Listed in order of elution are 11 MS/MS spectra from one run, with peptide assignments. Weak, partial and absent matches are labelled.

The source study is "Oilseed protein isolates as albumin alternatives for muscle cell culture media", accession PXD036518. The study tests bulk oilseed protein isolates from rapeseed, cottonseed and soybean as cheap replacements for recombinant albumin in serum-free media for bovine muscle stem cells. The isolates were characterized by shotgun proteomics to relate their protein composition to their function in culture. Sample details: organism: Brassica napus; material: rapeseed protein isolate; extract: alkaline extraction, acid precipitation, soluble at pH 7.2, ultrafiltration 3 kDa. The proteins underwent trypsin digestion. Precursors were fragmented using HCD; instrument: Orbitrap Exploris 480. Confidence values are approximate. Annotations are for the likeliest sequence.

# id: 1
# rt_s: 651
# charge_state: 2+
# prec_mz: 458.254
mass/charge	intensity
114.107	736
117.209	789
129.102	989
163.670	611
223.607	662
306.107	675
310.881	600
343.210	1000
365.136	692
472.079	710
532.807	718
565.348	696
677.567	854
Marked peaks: none made
Putative peptide: none found

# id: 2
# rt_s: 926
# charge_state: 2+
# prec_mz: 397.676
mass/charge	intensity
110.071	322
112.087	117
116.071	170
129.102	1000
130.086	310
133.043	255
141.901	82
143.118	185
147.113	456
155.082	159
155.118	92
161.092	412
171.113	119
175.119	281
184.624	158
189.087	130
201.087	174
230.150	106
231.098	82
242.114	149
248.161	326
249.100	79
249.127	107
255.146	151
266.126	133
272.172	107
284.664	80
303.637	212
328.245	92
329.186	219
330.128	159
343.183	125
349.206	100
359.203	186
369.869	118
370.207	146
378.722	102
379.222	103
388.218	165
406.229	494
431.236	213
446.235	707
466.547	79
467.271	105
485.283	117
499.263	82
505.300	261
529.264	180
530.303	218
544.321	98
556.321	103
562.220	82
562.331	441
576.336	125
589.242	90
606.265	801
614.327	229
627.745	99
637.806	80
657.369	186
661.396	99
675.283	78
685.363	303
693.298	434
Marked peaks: immonium R-NH3 (112.09); immonium C(cam) (133.04); a2 (161.09); y1 (175.12); b2 (189.09); y2-NH3 (255.15); y2 (272.17); y5++ (303.64); y3 (359.20); y4 (446.24); y5-NH3 (589.24); y5 (606.27); y6-H2O (675.28); y6 (693.30)
Putative peptide: TSC[Carbamidomethyl]SSPR (0.98)
Chemical formula: C29H51N11O13S
Another precursor seems to contribute: RKAEEAVGTTK/3 at m/z 397.22, with y1 (147.11); y2 (248.16); y3 (349.21); y4 (406.23); b4 (485.28); y5 (505.30); y6 (576.34); b5 (614.33); b6 (685.36)

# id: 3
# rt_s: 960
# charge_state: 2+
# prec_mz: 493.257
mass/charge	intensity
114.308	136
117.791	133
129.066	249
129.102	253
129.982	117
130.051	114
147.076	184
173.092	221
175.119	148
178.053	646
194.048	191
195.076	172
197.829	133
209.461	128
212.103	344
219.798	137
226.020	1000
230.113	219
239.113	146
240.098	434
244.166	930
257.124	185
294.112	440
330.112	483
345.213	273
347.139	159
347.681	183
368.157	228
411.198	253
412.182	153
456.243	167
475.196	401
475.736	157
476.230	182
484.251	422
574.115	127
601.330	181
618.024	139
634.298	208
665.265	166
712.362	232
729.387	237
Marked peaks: y1-H2O (129.10); b2-H2O (239.11); b2-NH3 (240.10); y2 (244.17); b2 (257.12); y3 (345.21); b3-NH3 (368.16); y4-NH3 (456.24); parent-H2O++ (484.25); y5 (601.33); y6-NH3 (712.36); y6 (729.39)
Putative peptide: QQQQQTPK (0.75)

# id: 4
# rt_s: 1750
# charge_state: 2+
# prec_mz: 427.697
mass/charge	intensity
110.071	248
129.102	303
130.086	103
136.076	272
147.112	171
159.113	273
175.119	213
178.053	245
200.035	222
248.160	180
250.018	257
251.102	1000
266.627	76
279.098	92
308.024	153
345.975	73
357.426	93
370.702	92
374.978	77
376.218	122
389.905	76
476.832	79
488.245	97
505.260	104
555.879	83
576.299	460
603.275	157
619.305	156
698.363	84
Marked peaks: y1-H2O (129.10); y1-NH3 (130.09); immonium Y (136.08); y1 (147.11); y2 (248.16); a2 (251.10); b2 (279.10); y3 (376.22); y4 (505.26); y5 (576.30)
Putative peptide: DYAEQTK (0.95)
Chemical formula: C36H55N9O15

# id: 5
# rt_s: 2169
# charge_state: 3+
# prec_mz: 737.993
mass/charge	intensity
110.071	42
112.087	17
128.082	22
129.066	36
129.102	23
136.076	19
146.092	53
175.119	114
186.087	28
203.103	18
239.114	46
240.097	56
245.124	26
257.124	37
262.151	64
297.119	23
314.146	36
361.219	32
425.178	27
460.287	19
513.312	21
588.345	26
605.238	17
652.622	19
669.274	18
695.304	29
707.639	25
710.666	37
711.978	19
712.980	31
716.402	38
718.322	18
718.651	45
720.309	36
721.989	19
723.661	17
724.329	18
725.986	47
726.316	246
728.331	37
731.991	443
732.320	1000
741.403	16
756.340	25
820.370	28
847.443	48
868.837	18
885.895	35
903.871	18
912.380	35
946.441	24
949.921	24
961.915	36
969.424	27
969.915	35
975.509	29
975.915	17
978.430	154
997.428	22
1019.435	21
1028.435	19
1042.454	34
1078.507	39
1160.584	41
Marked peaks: none made
Putative peptide: none found

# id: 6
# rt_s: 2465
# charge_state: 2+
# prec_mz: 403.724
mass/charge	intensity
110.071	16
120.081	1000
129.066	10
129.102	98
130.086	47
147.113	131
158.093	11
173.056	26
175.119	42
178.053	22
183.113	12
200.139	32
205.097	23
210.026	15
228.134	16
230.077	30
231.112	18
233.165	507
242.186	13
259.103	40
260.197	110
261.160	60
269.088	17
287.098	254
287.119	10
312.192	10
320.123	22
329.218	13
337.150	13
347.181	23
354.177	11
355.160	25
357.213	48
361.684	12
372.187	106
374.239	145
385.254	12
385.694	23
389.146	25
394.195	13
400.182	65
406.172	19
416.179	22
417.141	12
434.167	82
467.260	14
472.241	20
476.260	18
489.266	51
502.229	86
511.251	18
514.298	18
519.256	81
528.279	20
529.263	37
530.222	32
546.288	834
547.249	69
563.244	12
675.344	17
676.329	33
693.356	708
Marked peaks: immonium F (120.08); y1-H2O (129.10); y1-NH3 (130.09); y1 (147.11); internal-GD (173.06); internal-NL-CO (200.14); internal-FG (205.10); internal-NL (228.13); internal-DN (230.08); a2 (233.17); y2-H2O (242.19); y2 (260.20); b2 (261.16); internal-GDN (287.10); internal-FGD (320.12); y6++ (347.18); y3-NH3 (357.21); y3 (374.24); internal-GDNL (400.18); internal-FGDN (434.17); y4-NH3 (472.24); y4 (489.27); a5 (519.26); y5-H2O (528.28); y5-NH3 (529.26); b5-NH3 (530.22); y5 (546.29); b5 (547.25); y6-H2O (675.34); y6-NH3 (676.33); y6 (693.36)
Putative peptide: LFGDNLK (0.90)
Chemical formula: C37H59N9O11

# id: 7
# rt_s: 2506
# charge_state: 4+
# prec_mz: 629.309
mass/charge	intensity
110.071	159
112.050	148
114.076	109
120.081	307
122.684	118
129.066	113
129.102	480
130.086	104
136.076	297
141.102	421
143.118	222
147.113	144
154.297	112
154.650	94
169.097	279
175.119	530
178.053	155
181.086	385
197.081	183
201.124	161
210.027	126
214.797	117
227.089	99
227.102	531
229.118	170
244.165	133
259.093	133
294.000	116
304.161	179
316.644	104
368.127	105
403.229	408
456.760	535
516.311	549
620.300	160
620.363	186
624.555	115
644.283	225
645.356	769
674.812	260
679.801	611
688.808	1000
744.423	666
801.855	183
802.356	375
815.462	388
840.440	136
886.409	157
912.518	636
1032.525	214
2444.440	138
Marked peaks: immonium H (110.07); internal-AP-CO (141.10); internal-AP (169.10); y1 (175.12); internal-VT (201.12); internal-PE (227.10); internal-VE (229.12); internal-EE (259.09); y2 (304.16); y3 (403.23); y8++ (456.76); y4 (516.31); b11-H2O++ (644.28); y5 (645.36); b12-H2O++ (679.80); b12++ (688.81); y6 (744.42); b14++ (801.86); y7 (815.46); y8 (912.52)
Putative peptide: [Acetyl]-AEEHKHDESVTAPEPAVEIVER (0.90)
Chemical formula: C107H168N30O40

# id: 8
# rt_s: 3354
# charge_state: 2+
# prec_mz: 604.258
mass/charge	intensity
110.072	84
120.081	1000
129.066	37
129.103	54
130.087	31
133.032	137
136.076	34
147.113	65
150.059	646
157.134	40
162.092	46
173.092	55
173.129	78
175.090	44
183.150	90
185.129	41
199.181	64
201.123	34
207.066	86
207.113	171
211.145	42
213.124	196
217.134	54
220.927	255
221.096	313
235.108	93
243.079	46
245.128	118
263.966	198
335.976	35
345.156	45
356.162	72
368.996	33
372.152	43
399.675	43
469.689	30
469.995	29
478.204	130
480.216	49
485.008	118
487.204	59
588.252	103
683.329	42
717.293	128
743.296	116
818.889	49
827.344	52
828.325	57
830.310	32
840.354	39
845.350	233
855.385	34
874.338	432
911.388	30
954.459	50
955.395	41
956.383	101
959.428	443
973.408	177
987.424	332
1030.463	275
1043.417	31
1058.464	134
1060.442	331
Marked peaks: none made
Putative peptide: unknown

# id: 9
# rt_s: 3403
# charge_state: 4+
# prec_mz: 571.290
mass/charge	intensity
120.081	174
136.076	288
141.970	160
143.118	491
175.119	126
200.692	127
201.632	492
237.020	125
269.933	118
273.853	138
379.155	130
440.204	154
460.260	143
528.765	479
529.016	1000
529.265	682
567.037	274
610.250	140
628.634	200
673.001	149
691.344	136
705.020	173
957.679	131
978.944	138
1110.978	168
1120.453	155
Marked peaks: none made
Putative peptide: no peptide assigned

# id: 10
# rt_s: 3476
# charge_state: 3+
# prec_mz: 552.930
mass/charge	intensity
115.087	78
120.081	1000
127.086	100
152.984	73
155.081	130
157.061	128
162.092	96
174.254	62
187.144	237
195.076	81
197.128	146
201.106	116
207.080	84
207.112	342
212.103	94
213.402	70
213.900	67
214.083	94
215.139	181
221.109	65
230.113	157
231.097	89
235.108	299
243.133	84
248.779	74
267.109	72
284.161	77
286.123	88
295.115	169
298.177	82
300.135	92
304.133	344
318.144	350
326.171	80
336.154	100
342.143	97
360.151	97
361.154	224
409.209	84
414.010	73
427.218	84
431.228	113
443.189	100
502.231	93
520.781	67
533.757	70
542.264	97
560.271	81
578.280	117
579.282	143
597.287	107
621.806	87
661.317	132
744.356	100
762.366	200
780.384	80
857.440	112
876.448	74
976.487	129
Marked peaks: none made
Putative peptide: no confident match

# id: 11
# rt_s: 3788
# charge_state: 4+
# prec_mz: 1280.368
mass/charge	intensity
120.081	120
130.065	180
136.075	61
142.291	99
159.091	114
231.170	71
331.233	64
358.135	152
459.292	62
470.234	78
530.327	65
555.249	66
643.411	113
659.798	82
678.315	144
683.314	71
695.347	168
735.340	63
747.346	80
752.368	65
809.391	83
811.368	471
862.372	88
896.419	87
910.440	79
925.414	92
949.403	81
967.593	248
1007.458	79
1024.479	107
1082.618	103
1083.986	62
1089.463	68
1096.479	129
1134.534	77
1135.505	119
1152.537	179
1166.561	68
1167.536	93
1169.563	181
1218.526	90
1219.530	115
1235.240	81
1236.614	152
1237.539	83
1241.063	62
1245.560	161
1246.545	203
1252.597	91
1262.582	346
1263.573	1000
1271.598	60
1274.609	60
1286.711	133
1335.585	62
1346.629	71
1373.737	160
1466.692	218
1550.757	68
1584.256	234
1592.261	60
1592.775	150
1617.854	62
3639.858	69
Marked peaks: none made
Putative peptide: unidentified